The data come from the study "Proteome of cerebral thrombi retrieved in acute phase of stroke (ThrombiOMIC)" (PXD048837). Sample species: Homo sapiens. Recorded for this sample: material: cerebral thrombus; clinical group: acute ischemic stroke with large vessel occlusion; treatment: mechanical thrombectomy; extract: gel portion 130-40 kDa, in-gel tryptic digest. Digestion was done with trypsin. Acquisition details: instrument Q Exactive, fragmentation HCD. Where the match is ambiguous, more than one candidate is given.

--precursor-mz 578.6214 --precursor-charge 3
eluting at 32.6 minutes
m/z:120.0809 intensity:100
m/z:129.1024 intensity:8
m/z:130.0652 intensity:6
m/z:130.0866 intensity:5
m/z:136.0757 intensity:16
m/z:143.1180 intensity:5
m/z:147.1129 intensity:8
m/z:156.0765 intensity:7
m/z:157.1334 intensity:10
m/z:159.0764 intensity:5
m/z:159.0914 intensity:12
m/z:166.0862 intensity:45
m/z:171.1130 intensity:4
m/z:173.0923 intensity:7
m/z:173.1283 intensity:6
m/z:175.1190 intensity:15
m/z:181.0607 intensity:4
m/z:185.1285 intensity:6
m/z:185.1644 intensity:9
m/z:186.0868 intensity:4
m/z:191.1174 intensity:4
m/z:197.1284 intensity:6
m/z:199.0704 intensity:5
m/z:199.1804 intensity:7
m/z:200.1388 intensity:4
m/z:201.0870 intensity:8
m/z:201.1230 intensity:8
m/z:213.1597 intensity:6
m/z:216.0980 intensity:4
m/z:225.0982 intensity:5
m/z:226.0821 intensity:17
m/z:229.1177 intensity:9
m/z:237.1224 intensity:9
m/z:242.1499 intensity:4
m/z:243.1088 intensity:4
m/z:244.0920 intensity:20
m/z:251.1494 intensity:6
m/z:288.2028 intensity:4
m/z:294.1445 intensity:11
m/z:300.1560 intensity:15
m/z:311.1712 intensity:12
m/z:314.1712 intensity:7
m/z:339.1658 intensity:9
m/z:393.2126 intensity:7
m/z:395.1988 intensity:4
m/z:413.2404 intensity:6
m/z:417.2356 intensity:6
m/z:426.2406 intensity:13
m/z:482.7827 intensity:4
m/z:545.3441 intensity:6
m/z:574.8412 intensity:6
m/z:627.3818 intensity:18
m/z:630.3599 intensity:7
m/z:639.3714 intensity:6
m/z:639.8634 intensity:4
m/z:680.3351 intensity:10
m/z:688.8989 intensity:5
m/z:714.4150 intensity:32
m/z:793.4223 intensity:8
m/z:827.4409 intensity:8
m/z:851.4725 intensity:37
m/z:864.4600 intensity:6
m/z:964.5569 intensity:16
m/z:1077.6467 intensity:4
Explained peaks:
* 166.0862 = y1+ +F
* 237.1224 = y2+ +A
* 159.0764 = b2+ +GT
* 395.1988 = b4+ +HV
* 680.3351 = b7+ +DLG
* 793.4223 = b8+ +L
* 864.4600 = b9+ +A
* 242.1499 = internal GLA
* 120.0809 = imm(F)
Rank 1: GTHVDLGLASANVDFAF
Confidence: likely, 75%
Observed mass: 1732.842 Da